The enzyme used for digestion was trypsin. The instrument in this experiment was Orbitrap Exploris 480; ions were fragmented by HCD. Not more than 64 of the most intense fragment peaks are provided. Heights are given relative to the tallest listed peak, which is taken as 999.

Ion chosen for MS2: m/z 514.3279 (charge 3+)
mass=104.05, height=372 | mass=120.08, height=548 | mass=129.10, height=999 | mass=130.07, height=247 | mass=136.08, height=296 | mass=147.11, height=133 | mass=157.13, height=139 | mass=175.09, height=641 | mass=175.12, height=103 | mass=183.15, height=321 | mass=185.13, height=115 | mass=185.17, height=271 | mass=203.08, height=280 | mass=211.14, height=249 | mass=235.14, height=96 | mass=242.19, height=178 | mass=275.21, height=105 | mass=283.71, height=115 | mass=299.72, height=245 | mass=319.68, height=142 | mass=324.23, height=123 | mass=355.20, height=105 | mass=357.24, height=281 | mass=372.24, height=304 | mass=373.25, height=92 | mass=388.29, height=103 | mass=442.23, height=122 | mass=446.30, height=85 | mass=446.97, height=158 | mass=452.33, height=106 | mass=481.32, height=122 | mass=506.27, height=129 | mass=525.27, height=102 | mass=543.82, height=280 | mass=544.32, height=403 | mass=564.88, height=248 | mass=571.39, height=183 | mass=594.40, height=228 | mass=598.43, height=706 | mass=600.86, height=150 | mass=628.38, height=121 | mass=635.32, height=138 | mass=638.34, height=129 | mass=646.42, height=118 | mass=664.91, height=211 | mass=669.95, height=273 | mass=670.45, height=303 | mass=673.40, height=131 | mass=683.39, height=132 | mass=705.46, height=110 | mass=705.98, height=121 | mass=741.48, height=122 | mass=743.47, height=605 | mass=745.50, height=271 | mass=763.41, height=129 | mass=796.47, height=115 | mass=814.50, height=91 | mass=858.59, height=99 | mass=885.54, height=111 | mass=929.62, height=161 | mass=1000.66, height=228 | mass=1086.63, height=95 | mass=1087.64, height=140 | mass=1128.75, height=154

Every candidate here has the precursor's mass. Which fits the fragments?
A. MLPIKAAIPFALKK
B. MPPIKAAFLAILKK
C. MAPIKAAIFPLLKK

Answer: C

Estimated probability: 99%
Interpreted peaks: 104.05 is immonium M | 120.08 is immonium F | 129.10 is y1-H2O | 147.11 is y1 | 175.09 is a2 | 203.08 is b2 | 275.21 is y2 | 299.72 is y5(2+) | 324.23 is internal PLL | 373.25 is y6(2+) | 388.29 is y3 | 446.97 is y12(3+) | 452.33 is internal PLLK | 564.88 is y10(2+) | 594.40 is internal PIKAAI | 598.43 is y5 | 669.95 is y12(2+) | 670.45 is y12(2+) 13C | 683.39 is b7 | 705.46 is y13(2+) | 745.50 is y6 | 796.47 is b8 | 858.59 is y7 | 929.62 is y8 | 1000.66 is y9 | 1128.75 is y10